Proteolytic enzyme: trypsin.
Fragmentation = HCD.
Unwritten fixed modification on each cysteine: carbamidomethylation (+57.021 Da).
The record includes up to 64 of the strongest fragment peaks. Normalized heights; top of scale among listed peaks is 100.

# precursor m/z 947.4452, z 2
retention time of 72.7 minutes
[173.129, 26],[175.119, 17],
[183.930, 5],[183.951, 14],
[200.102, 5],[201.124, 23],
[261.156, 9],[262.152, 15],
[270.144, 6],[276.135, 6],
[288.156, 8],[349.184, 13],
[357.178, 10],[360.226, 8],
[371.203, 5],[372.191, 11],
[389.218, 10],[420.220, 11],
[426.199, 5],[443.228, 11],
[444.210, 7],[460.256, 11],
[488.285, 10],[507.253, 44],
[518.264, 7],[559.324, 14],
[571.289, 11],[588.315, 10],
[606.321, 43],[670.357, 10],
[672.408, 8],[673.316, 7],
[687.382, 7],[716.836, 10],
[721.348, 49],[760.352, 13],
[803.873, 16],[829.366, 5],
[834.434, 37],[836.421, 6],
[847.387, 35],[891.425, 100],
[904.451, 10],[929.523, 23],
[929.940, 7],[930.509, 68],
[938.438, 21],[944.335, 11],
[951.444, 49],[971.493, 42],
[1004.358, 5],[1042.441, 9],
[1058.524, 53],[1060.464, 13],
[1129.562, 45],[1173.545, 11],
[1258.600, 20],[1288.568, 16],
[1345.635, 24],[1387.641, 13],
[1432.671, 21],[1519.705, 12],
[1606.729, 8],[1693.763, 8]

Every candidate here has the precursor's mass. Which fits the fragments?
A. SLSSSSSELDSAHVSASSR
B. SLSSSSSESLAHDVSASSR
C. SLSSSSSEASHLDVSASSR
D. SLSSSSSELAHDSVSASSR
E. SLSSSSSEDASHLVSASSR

C (SLSSSSSEASHLDVSASSR). b and y ions matched in the spectrum: 22 for A, 24 for B, 28 for C, 22 for D and 22 for E.

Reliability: confident
Peak identities: 173.129 a2, 175.119 y1, 201.124 b2, 262.152 y2, 270.144 b3-H2O, 288.156 b3, 349.184 y3, 357.178 b4-H2O, 420.220 y4, 444.210 b5-H2O, 507.253 y5, 588.315 y6-H2O, 606.321 y6, 673.316 y13++, 716.836 y14++, 721.348 y7, 760.352 y15++, 803.873 y16++, 834.434 y8, 847.387 y17++, 938.438 prec-H2O++, 971.493 y9, 1042.441 b11-H2O, 1058.524 y10, 1060.464 b11, 1129.562 y11, 1173.545 b12, 1258.600 y12, 1288.568 b13, 1345.635 y13, 1387.641 b14, 1432.671 y14, 1519.705 y15, 1606.729 y16, 1693.763 y17